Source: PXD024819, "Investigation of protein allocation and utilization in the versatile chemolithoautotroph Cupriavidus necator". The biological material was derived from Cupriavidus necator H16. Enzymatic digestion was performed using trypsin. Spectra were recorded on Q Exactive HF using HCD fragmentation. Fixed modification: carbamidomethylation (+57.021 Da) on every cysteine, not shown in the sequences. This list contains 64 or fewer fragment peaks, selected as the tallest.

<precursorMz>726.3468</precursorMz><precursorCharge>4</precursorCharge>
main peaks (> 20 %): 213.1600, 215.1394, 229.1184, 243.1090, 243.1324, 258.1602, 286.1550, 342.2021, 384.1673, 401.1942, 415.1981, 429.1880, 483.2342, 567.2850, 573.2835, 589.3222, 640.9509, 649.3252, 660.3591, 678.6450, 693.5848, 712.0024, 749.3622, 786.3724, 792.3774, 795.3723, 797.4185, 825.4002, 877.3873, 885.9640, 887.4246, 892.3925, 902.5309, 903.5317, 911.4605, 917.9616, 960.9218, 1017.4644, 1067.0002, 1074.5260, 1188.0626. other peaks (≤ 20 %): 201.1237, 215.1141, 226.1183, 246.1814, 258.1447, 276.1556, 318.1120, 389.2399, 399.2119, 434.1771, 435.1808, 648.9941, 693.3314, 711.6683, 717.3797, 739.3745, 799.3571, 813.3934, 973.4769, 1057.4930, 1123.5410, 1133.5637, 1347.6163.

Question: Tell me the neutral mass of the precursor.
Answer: 2901.358 Da, the result of (m/z minus 1.00728) times 4.

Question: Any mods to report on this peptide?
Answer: No, nothing to report.

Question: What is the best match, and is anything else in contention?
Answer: GGQWVEIVLHGESYSDAYNHAAELEK
Confidence: confident, 99%

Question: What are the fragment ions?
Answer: {"internal VE-CO": 201.1237, "internal IV": 213.1600, "a3": 215.1141, "internal EI-CO": 215.1394, "internal VE": 229.1184, "b3": 243.1090, "internal EI": 243.1324, "y2-H2O": 258.1447, "y2": 276.1556, "y5-H2O++": 286.1550, "internal VEI": 342.2021, "y3": 389.2399, "y7++": 399.2119, "a4": 401.1942, "internal WVE": 415.1981, "b4": 429.1880, "y10++": 573.2835, "y5": 589.3222, "y17+++": 640.9509, "y6": 660.3591, "y18+++": 678.6450, "y19+++": 711.6683, "y19+++ M+1": 712.0024, "y20+++": 749.3622, "y21+++": 792.3774, "y7": 797.4185, "y14++": 799.3571, "y22+++": 825.4002, "y23+++": 887.4246, "y16++": 892.3925, "y8": 911.4605, "y17++": 960.9218, "y18++": 1017.4644, "y9-NH3": 1057.4930, "y19++": 1067.0002, "y9": 1074.5260, "y20++": 1123.5410, "y21++": 1188.0626, "y12": 1347.6163}

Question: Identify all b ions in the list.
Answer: b3 and b4.

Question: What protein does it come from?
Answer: L-threonine dehydratase (ilvA, Q0KEJ4), residues 120 to 145.

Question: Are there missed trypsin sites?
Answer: The peptide contains none.

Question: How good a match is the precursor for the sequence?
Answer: m/z calculated: 726.3465. Resulting error: +0.4 ppm.